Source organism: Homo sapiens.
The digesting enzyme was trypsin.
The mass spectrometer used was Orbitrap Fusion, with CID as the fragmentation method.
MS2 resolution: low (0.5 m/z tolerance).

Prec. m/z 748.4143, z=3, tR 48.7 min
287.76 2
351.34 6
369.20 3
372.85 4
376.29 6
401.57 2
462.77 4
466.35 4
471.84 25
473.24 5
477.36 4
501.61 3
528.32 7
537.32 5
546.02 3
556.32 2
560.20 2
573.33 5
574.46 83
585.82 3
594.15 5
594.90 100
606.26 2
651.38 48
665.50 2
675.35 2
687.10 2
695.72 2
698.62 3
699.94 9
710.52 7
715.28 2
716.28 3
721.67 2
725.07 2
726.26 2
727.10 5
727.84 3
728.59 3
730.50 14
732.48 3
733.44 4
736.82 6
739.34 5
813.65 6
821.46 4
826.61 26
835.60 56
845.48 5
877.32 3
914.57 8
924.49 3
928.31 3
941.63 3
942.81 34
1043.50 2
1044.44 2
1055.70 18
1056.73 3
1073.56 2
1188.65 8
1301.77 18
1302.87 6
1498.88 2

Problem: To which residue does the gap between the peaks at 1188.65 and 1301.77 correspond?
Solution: That is a gap of 113.12, so it matches leucine or isoleucine (L/I) (residue mass 113.08).

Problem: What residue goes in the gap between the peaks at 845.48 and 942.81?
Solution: A gap of 97.33 fits proline (P), residue mass 97.05.

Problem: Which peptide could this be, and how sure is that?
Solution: {"(tmt)-RSAEEEAADLPTK(ac)PTK(tmt)": "99%"}

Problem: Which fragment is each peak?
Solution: 376.29 = y1 | 477.36 = y2 | 574.46 = y3 | 287.76 = y3 2+ | 372.85 = y4 2+ | 845.48 = y5 | 942.81 = y6 | 471.84 = y6 2+ | 1055.70 = y7 | 721.67 = y11 2+ | 473.24 = b2 | 466.35 = b6 2+ | 1073.56 = b8 | 537.32 = b8 2+ | 1188.65 = b9 | 594.90 = b9 2+ | 1301.77 = b10 | 651.38 = b10 2+ | 699.94 = b11 2+ | 835.60 = b13 2+ | 556.32 = y3-H2O | 914.57 = b6-NH3 | 826.61 = b13-H2O 2+ | 1056.73 = y7 isotope | 1302.87 = b10 isotope